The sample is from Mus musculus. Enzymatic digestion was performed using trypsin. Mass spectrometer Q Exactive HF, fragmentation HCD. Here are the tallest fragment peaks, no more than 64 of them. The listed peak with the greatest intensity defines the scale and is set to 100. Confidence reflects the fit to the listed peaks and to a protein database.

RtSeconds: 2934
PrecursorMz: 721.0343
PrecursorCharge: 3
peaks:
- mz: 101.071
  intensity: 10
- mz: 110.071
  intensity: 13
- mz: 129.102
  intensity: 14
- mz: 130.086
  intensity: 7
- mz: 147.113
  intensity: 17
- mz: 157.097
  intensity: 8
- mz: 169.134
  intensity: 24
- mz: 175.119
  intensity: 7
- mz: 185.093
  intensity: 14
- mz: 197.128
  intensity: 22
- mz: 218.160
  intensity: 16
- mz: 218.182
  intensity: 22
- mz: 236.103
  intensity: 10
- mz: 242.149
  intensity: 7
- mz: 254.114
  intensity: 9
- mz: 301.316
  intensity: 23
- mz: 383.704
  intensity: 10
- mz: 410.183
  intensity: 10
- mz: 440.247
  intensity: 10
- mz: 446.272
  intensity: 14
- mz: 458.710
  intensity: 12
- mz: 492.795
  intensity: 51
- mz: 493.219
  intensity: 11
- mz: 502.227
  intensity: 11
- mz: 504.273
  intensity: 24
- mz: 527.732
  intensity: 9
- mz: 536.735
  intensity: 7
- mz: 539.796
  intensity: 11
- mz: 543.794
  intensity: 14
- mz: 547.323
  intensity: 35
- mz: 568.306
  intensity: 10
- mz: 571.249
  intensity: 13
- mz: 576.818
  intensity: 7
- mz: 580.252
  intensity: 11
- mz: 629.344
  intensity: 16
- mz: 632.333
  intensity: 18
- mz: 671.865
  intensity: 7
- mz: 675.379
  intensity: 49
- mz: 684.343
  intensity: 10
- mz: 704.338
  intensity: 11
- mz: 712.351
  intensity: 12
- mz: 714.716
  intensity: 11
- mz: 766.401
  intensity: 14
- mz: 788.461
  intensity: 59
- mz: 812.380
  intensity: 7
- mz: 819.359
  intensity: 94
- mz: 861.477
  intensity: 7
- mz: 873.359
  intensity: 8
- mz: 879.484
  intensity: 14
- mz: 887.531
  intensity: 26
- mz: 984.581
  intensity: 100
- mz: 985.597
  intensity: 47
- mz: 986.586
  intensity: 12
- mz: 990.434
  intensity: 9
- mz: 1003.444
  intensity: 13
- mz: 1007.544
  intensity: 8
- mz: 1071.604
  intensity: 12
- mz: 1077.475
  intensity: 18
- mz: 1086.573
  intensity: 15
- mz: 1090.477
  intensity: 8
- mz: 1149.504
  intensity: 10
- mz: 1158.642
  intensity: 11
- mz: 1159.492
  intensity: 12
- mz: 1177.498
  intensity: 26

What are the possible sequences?
ASQRSSSDPSSSPVLQTSLAR (prob. 0.99)

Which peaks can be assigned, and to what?
984.58  y9
819.36  b8
788.46  y7
492.80  y9²⁺
675.38  y6
547.32  y5
1177.50  b12
887.53  y8
169.13  internal PV-CO
197.13  internal PV
446.27  y4
185.09  internal PS
1003.44  b10
1159.49  b12-H2O
1071.60  y10
458.71  b9²⁺
704.34  b7
1158.64  y11
493.22  b10-H2O²⁺
580.25  b12-H2O²⁺
502.23  b10²⁺
101.07  Imm-Q
410.18  b8²⁺
1090.48  b11
157.10  internal PS-CO
242.15  internal LQ
536.74  b11-H2O²⁺
175.12  y1
671.87  y13²⁺

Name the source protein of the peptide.
Importin-4 (Ipo4, Q8VI75), residues 732 to 752.